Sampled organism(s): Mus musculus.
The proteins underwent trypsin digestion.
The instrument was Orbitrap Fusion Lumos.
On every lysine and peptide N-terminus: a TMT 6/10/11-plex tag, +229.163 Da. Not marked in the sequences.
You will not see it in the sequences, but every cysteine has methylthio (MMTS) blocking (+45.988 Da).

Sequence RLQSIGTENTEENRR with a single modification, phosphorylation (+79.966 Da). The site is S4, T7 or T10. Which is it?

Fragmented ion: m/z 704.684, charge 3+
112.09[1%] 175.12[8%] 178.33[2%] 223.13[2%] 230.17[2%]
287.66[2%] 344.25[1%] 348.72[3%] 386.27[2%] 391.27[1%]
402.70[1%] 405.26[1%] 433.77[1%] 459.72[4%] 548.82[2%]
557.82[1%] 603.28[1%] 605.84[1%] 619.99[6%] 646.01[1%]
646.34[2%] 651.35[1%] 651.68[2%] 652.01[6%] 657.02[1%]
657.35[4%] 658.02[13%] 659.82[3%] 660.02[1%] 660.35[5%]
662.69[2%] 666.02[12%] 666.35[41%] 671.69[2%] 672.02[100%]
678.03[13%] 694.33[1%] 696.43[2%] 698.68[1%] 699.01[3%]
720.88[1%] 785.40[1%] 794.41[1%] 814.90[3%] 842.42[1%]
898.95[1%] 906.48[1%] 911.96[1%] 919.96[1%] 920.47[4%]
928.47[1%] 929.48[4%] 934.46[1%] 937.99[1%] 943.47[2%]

With the modification on S4 there is a fit to y10++ at 603.28, y11++ at 659.82 and b4+ at 794.41; with it on T7 there is not. Compatible with y7++ at 459.72, y10++ at 603.28 and y11++ at 659.82: S4. Not compatible: T10. The modified site is S4, giving RLQS(+79.97)IGTENTEENRR.

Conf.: 99%
Peak labels: y1+ (175.12) | y3++ (223.13) | y4++ (287.66) | y6++ (402.70) | y7++ (459.72) | y10++ (603.28) | y11++ (659.82) | b1+ (386.27) | b4+ (794.41) | y12-H3PO4++ (694.33) | y14-H3PO4++ (814.90) | b4-H3PO4+ (696.43) | b4-H3PO4++ (348.72) | b5-H3PO4++ (405.26) | b6-H3PO4++ (433.77) | b8-H3PO4++ (548.82) | b9-H3PO4++ (605.84) | b11-H3PO4++ (720.88) | b12-H3PO4++ (785.40) | b13-H3PO4++ (842.42) | b14-H3PO4++ (920.47) | precursor-H3PO4+++ (672.02) | precursor-H2O+++ (698.68) | precursor-NH3+++ (699.01) | imm R-NH3 (112.09) | intact tag (230.17)